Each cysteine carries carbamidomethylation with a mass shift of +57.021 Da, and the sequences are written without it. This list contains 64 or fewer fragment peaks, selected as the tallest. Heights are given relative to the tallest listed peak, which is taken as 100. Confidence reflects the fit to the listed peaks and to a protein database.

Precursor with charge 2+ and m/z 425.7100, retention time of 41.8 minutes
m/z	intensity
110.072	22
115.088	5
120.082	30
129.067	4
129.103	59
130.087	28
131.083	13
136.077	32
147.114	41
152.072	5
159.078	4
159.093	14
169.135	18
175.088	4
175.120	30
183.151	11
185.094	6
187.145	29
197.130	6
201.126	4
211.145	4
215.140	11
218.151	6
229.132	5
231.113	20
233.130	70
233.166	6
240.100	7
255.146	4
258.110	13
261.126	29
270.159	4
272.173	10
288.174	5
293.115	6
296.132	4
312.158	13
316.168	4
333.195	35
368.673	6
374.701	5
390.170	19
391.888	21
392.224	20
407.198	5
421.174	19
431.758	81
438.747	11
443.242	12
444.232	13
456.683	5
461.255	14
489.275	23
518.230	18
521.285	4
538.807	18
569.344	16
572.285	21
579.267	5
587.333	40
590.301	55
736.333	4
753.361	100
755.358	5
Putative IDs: {"PYEQWK": "99%"}
PTMs: none; Monoisotopic mass: 849.4021 Da; Error: +3.9 ppm; Matched intensity: 53%; Bonds covered: 5 of 5
Explained peaks:
- 147.11: y1
- 333.20: y2
- 461.26: y3
- 590.30: y4
- 753.36: y5
- 261.13: b2
- 390.17: b3
- 518.23: b4
- 129.10: y1-H2O
- 130.09: y1-NH3
- 316.17: y2-NH3
- 443.24: y3-H2O
- 444.23: y3-NH3
- 572.29: y4-H2O
- 736.33: y5-NH3
- 368.67: y5-NH3²⁺
- 233.13: a2
- 240.10: int EQ-H2O
- 258.11: int EQ
- 293.12: int YE
- 421.17: int YEQ
- 136.08: immonium Y
- 159.09: immonium W

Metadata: Organism: Homo sapiens. Peptide fragmentation: HCD.